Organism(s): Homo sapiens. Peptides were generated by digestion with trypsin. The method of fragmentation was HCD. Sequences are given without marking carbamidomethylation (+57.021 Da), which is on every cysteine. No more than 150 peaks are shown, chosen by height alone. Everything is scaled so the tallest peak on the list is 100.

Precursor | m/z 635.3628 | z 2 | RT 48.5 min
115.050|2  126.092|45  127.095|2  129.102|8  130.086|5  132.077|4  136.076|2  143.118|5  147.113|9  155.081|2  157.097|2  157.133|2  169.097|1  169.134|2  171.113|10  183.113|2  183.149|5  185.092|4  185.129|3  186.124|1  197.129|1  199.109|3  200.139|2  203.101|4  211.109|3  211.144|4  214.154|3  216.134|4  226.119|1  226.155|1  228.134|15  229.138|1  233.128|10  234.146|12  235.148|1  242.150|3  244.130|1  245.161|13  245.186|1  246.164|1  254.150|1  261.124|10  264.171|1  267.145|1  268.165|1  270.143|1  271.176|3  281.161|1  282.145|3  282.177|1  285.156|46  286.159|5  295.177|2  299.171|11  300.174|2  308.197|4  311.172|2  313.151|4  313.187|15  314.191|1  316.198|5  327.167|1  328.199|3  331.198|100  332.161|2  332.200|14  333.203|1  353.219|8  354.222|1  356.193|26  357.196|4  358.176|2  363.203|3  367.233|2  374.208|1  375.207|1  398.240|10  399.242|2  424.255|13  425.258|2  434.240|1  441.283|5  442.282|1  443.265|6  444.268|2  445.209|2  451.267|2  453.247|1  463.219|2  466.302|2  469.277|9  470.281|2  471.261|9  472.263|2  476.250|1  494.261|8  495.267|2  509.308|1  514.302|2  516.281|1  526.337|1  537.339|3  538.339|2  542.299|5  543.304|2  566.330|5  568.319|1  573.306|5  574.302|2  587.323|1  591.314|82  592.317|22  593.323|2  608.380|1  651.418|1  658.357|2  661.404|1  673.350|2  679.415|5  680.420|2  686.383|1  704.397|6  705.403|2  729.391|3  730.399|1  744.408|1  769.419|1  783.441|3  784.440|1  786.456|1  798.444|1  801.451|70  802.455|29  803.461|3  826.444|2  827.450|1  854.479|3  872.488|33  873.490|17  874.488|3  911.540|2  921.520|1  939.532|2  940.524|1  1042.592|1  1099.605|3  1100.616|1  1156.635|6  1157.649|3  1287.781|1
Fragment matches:
* 147.113 = y1 +K
* 234.146 = y2 +S
* 331.198 = y3 +P
* 494.261 = y4 +Y
* 591.314 = y5 +P
* 704.397 = y6 +L
* 801.451 = y7 +P
* 872.488 = y8 +A
* 1042.592 = y9 +K[Acetyl]
* 1099.605 = y10 +G
* 1156.635 = y11 +G
* 171.113 = b2 +LG
* 228.134 = b3 +G
* 398.240 = b4 +K[Acetyl]
* 469.277 = b5 +A
* 566.330 = b6 +P
* 679.415 = b7 +L
* 939.532 = b9 +PY
* 129.102 = y1-H2O
* 130.086 = y1-NH3
* 216.134 = y2-H2O
* 313.187 = y3-H2O
* 476.250 = y4-H2O
* 573.306 = y5-H2O
* 686.383 = y6-H2O
* 783.441 = y7-H2O
* 854.479 = y8-H2O
* 451.267 = b5-H2O
* 661.404 = b7-H2O
* 921.520 = b9-H2O
* 143.118 = a2
* 200.139 = a3
* 441.283 = a5
* 538.339 = a6
* 651.418 = a7
* 911.540 = a9
* 115.050 = int GG
* 157.097 = int PS-CO
* 169.097 = int AP
* 183.149 = int PL-CO
* 185.092 = int PS
* 211.144 = int PL
* 214.154 = int K[Acetyl]A-CO
* 233.128 = int PY-CO
* 242.150 = int K[Acetyl]A
* 261.124 = int PY
* 285.156 = int GGK[Acetyl]
* 299.171 = int GK[Acetyl]A
* 308.197 = int PLP
* 356.193 = int GGK[Acetyl]A
* 358.176 = int PYP
* 374.208 = int LPY
* 445.209 = int PYPS
* 471.261 = int PLPY
* 126.092 = Imm-K(ac)-NH3
* 136.076 = Imm-Y
* 127.095 = Imm-K(ac)-NH3 M+1
* 229.138 = b3 M+1
* 235.148 = y2 M+1
* 286.159 = int GGK[Acetyl] M+1
* 300.174 = int GK[Acetyl]A M+1
* 314.191 = y3-H2O M+1
* 332.200 = y3 M+1
* 333.203 = y3 M+2
* 357.196 = int GGK[Acetyl]A M+1
* 399.242 = b4 M+1
* 442.282 = a5 M+1
* 470.281 = b5 M+1
* 472.263 = int PLPY M+1
* 495.267 = y4 M+1
* 592.317 = y5 M+1
* 593.323 = y5 M+2
* 680.420 = b7 M+1
* 705.403 = y6 M+1
* 784.440 = y7-H2O M+1
* 802.455 = y7 M+1
* 803.461 = y7 M+2
* 873.490 = y8 M+1
* 874.488 = y8 M+2
* 1100.616 = y10 M+1
* 1157.649 = y11 M+1
Sequence: LGGK[Acetyl]APLPYPSK
Match probability: 0.90
Other contenders: [Acetyl]-LGGKAPLPYPSK, probability 0.10
The site of the modification is ambiguous.
Modified residues: acetylation on K4
Monoisotopic mass: 1268.7129 Da
Error: -1.4 ppm
Backbone bonds with an ion: 11 of 11
From protein: Break repair meiotic recombinase recruitment factor 1 (BRME1, Q0VDD7)
Residues: 642-653
Measured neutral mass: 1268.711 Da
Order not shown by the fragments: none